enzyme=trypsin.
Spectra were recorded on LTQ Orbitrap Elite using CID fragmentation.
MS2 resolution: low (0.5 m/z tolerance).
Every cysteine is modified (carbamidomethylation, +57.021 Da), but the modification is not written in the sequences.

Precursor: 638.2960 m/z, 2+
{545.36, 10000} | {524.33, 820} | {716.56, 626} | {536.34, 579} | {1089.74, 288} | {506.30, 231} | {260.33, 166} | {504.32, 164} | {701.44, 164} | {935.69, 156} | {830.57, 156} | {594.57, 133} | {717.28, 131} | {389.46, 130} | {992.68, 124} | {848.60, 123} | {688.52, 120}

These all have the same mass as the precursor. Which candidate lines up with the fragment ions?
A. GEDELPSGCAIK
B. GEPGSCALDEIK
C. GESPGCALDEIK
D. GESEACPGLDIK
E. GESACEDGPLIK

Answer: B
b and y ions with a match: 3 for A, 9 for B, 7 for C, 3 for D and 3 for E.

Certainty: very high, 99%
Fragment matches: 260.33 -> y2 | 389.46 -> y3 | 1089.74 -> y10 | 545.36 -> y10++ | 830.57 -> y7-H2O | 536.34 -> y10-H2O++